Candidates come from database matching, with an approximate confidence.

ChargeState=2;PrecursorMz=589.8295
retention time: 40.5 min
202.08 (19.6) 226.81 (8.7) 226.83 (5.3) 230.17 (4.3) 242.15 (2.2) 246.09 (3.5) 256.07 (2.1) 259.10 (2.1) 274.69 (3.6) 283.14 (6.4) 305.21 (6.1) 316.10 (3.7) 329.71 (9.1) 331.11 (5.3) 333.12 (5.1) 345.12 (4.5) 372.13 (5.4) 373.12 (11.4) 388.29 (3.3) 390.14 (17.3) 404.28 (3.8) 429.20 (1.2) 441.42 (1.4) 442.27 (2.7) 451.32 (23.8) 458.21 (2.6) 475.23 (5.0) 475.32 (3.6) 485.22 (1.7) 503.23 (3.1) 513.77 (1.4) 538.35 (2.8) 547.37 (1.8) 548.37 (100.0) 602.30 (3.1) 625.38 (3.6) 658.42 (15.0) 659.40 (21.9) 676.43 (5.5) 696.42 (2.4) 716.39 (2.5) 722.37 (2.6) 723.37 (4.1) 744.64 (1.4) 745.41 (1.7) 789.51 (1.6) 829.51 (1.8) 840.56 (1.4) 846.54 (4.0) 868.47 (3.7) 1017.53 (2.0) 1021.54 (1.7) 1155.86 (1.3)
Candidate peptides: {"SNMGIQPK[TMTpro]": "very high"}
Mods: a TMTpro tag on K8
Monoisotopic mass: 1177.6450 Da
Error: -0.5 ppm
Share of listed intensity explained: 71%
Source protein: Uncharacterized protein (Bd2726, Q6MJP4)
Residues: 585-592
Observed mass: 1177.644 Da
Peak identities: b2 = 202.08; int. IQ = 242.15; int. NM = 246.09; cleaved tag = 305.21; b3-NH3 = 316.10; b3 = 333.12; b4-H2O = 372.13; b4-NH3 = 373.12; b4 = 390.14; y1 = 451.32; a5 = 475.23; b5-H2O = 485.22; b5 = 503.23; y2 = 548.37; y3-H2O = 658.42; y3-NH3 = 659.40; y3 = 676.43; y4 = 789.51; y5-NH3 = 829.51; y5 = 846.54

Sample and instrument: Proteins were proteolysed with trypsin. MS used: Orbitrap Fusion Lumos.